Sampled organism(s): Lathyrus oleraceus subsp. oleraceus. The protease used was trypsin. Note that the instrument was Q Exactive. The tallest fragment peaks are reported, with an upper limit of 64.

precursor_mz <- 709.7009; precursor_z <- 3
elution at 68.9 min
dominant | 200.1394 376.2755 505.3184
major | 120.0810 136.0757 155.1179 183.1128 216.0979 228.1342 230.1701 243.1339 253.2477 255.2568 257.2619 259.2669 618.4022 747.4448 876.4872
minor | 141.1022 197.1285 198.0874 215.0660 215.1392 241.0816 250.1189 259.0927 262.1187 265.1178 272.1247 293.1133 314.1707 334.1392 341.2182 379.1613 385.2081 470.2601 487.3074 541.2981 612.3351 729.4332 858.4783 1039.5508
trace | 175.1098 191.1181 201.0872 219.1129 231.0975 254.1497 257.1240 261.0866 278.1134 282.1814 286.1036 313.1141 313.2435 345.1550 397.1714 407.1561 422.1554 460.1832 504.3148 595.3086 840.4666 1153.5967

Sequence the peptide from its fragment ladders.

Converting the precursor at m/z 709.7009 (3+) to neutral mass gives 2126.081 Da.

y ions read from the C-terminal end; the starting point is water plus a proton (19.018):
y1 376.2755: +357.2577 = K(+229.16)
y2 505.3184: +129.0429 = E
y3 618.4022: +113.0838 = L/I
y4 747.4448: +129.0426 = E
y5 876.4872: +129.0424 = E
y6 1039.5508: +163.0636 = Y
y7 1153.5967: +114.0459 = N
Subtracting the last y ion from MH+: 973.49 = an unassigned stretch

b-ion series, N-terminus onward, starting at 1.007 (a proton):
b2 228.1342: +227.1269 = maybe A + R, or L/I + N, or Q + V; order not shown
b3 341.2182: +113.0840 = L/I
b4 470.2601: +129.0419 = E
b5 541.2981: +71.0380 = A
b6 612.3351: +71.0370 = A

From b 612.3351, y 1153.5967 and the neutral mass: 362.16 = an unassigned stretch

The steps fix {227.1269}LEAA{362.16}NYEELEK[TMT6plex], where a mass stands for residues that they leave open. L stands for leucine or isoleucine, which have the same mass.

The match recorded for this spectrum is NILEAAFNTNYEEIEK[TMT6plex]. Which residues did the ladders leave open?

The gap of 227.1269 is NI, calculated 227.127.
The gap of 362.16 is FNT, calculated 362.159.
Its calculated mass is 2126.073 Da, and the precursor gives 2126.081.

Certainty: 99%
Annotated peaks: {"376.28": "y1+", "505.32": "y2+", "618.40": "y3+", "747.44": "y4+", "876.49": "y5+", "1039.55": "y6+", "1153.60": "y7+", "228.13": "b2+", "341.22": "b3+", "470.26": "b4+", "541.30": "b5+", "612.34": "b6+", "487.31": "y2-H2O+", "729.43": "y4-H2O+", "858.48": "y5-H2O+", "595.31": "b6-NH3+", "200.14": "a2+", "191.12": "AF-CO internal", "198.09": "NT-H2O internal", "201.09": "EA internal", "215.14": "LE-CO internal", "216.10": "NT internal", "219.11": "AF internal", "231.10": "EE-CO internal", "241.08": "EE-H2O internal", "243.13": "LE internal", "250.12": "NY-CO internal", "259.09": "EE internal", "262.12": "FN internal", "265.12": "YE-CO internal", "272.12": "EAA internal", "278.11": "NY internal", "293.11": "YE internal", "314.17": "LEA internal", "379.16": "TNY internal", "385.21": "LEAA internal", "407.16": "NYE internal", "422.16": "YEE internal", "120.08": "immonium F", "136.08": "immonium Y", "230.17": "whole tag"}